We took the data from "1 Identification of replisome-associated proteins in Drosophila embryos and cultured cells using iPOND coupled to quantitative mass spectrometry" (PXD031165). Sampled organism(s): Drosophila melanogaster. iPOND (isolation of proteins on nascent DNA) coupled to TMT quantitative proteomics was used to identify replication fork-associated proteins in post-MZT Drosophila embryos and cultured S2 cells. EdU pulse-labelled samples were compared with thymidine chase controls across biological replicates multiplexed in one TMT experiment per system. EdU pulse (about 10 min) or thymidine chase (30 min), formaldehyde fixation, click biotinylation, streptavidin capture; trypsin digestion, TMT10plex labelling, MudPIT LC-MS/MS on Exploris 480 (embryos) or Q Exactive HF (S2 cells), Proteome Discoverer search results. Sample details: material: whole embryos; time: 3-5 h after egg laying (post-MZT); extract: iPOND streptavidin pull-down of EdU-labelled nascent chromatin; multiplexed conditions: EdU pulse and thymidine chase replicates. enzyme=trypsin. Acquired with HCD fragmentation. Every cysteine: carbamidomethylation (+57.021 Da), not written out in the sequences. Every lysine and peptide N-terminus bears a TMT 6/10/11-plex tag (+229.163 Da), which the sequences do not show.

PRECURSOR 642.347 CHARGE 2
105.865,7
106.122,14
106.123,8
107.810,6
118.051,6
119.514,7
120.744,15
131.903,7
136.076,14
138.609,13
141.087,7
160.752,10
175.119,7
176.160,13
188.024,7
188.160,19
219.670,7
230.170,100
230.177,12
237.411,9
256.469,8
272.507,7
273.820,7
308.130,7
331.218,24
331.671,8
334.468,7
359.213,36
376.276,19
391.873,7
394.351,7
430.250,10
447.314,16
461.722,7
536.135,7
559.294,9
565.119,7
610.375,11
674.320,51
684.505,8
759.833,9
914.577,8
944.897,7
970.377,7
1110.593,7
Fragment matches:
  230.17 cleaved tag
  674.32 b4
  359.21 b1
  331.22 a1
  376.28 y1
  447.31 y2
  136.08 Y immonium
  610.38 y3
  430.25 b2
  559.29 b3
Potential peptides: {"EAEDYAK": "99%"}
Elemental formula: C51[13C]8H92N10[15N]2O19
Monoisotopic mass: 1282.6811 Da
Share of listed intensity explained: 49%
Backbone bonds with an ion: 6 of 6
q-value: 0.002
Precursor neutral mass: 1282.679 Da
Order taken from the database: none